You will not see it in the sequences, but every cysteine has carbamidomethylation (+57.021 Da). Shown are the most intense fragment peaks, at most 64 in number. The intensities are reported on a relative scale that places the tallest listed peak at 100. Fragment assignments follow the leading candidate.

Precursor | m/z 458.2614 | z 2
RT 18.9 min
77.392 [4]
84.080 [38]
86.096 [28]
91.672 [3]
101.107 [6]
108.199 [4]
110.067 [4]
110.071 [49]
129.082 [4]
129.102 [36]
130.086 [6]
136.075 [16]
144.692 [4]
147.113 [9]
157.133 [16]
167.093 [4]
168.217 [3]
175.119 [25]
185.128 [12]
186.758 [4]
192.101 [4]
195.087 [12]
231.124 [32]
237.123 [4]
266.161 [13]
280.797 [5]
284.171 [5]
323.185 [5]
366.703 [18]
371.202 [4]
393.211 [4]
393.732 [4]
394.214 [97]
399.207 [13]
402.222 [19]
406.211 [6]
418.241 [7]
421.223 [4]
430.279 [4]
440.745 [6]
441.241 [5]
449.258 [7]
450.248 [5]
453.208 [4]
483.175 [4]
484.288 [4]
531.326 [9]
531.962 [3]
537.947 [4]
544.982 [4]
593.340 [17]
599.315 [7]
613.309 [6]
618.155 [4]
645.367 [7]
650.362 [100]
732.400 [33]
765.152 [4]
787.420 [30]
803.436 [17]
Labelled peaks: 650.362 y6, 394.214 y7(2+), 110.071 imm H, 84.080 imm K-NH3, 787.420 y7, 175.119 y1, 593.340 y5, 136.075 imm Y, 266.161 b2, 195.087 int(HG), 449.258 p-H2O(2+), 101.107 a1, 323.185 b3, 371.202 b7(2+), 167.093 int(HG-CO), 430.279 y4
Putative peptide: KHGYGVVR
Estimated probability: 99%
Also possible: -
Calculated mass: 914.5086 Da
Intensity explained: 52%
Protein match: Methionine aminopeptidase (map, A0A0T7ANJ6)
Protein's organism: Prevotella intermedia
Order taken from the database: G5-V7

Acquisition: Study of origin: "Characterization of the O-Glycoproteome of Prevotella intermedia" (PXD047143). The biological source of the sample is Prevotella intermedia ATCC 25611 = DSM 20706. Experimental condition: strain: ATCC 25611. Protease for the digest: trypsin. Data acquired on Orbitrap Fusion Lumos.